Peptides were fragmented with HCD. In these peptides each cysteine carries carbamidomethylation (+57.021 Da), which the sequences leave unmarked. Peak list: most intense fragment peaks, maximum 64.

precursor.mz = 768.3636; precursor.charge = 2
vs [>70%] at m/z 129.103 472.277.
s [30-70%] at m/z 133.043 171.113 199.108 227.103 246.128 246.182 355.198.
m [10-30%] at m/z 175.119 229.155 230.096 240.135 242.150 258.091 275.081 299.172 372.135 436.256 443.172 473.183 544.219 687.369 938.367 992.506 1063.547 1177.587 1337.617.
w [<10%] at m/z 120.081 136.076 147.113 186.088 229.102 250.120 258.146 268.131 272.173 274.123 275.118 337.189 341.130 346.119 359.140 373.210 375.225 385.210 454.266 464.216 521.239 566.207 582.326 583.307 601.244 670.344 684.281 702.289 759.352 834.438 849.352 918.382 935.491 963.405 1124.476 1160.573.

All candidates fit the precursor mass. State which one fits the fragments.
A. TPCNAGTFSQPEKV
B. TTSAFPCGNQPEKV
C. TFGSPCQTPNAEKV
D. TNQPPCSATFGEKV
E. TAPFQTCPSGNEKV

A, peptide TPCNAGTFSQPEKV. Compare the matched b and y ions: 17 for A, 3 for B, 2 for C, 2 for D and 2 for E.

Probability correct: 0.98
Ion assignments: F immonium at 120.08 | C(cam) immonium at 133.04 | a2 at 171.11 | NA internal at 186.09 | b2 at 199.11 | PE internal at 227.10 | y2-17 at 229.16 | PC-28 internal at 230.10 | EK-18 internal at 240.14 | y2 at 246.18 | PC internal at 258.09 | EK internal at 258.15 | CN internal at 275.08 | PEK-18 internal at 337.19 | b3-18 at 341.13 | CNA internal at 346.12 | PEK internal at 355.20 | b3 at 359.14 | PCN internal at 372.14 | y3 at 375.23 | PCNA internal at 443.17 | y4-18 at 454.27 | TFSQ internal at 464.22 | y4 at 472.28 | b4 at 473.18 | b5 at 544.22 | y5-18 at 582.33 | y5-17 at 583.31 | b6 at 601.24 | y6-17 at 670.34 | b7-18 at 684.28 | y6 at 687.37 | b7 at 702.29 | parent-18^2 at 759.35 | y7 at 834.44 | b8 at 849.35 | b9-18 at 918.38 | y8 at 935.49 | y9 at 992.51 | y10 at 1063.55 | y11 at 1177.59 | y12 at 1337.62